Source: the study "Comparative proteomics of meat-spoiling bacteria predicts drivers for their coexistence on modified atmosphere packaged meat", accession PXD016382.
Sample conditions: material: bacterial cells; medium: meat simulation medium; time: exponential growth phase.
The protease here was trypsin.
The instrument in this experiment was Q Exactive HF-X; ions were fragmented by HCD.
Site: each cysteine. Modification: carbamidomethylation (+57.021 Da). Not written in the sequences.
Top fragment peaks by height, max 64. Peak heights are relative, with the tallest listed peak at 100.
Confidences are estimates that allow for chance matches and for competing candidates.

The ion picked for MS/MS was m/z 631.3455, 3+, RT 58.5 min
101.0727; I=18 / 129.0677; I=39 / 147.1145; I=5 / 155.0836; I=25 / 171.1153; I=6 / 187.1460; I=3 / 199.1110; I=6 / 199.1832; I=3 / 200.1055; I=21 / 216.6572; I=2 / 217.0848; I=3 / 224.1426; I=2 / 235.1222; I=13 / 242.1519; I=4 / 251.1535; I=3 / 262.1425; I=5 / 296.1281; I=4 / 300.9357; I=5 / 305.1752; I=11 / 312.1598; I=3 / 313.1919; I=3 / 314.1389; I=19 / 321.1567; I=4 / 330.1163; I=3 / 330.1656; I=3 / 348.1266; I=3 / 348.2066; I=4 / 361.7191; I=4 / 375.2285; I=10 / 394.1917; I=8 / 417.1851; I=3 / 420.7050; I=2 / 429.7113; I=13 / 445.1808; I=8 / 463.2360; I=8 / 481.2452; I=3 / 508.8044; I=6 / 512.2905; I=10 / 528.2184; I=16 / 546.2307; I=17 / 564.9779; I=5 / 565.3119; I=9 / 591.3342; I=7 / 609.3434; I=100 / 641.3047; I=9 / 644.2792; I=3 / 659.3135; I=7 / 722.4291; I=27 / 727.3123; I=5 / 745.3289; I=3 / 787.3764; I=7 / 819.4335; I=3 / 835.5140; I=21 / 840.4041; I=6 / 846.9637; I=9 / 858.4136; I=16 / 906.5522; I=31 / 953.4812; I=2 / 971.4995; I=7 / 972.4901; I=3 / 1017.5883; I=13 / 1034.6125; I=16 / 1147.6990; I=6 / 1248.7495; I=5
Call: AGAPTDMTIQALLPHLDK [99%]
PTMs: none
Calculated mass: 1890.9873 Da
Precursor error: +14.4 ppm
Intensity explained: 80%
Identified fragments: 101.07 [a2] | 129.07 [b2] | 147.11 [y1] | 171.12 [internal-PT-CO] | 199.11 [internal-PT] | 200.11 [b3] | 217.08 [internal-TD] | 235.12 [internal-PH] | 242.15 [internal-IQ] | 251.15 [internal-HL] | 262.14 [y2] | 296.13 [internal-PTD-H2O] | 305.18 [y5^2+] | 313.19 [internal-IQA] | 314.14 [internal-PTD] | 330.12 [internal-TDM-H2O] | 348.13 [internal-TDM] | 348.21 [internal-LPH] | 361.72 [y6^2+] | 375.23 [y3] | 445.18 [internal-PTDM] | 463.24 [internal-PHLD] | 508.80 [y9-H2O^2+] | 512.29 [y4] | 546.23 [internal-PTDMT] | 564.98 [y15^3+] | 565.31 [y15^3+ isotope] | 591.33 [y5-H2O] | 609.34 [y5] | 644.28 [b7] | 659.31 [internal-PTDMTI] | 722.43 [y6] | 727.31 [b8-H2O] | 745.33 [b8] | 835.51 [y7] | 840.40 [b9-H2O] | 846.96 [y15^2+] | 858.41 [b9] | 906.55 [y8] | 1017.59 [y9-NH3] | 1034.61 [y9] | 1147.70 [y10] | 1248.75 [y11]